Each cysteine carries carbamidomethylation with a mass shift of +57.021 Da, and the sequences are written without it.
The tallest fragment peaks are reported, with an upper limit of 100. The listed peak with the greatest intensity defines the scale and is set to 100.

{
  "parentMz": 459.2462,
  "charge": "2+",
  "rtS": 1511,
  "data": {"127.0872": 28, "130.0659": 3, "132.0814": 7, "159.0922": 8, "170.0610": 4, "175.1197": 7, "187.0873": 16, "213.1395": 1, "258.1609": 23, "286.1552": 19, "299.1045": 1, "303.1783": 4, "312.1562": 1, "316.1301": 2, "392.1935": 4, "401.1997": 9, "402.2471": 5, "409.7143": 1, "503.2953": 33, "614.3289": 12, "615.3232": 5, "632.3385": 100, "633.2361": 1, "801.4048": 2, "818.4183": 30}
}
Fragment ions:
175.1197,y1 +R
303.1783,y2 +Q
402.2471,y3 +V
503.2953,y4 +T
632.3385,y5 +E
818.4183,y6 +W
409.7143,y6++
286.1552,b2 +VW
614.3289,y5-H2O
401.1997,y6-NH3++
258.1609,a2
316.1301,int WE
159.0922,imm W
Top candidate: VWETVQR
Certainty: 99%
Monoisotopic mass: 916.4767 Da
Explained intensity: 78%
Protein match: Transcription factor Dp family member 3 (TFDP3, Q5H9I0)
Observed mass: 916.478 Da

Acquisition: Organism(s): Homo sapiens. For digestion, trypsin was used. Fragmentation was done with HCD.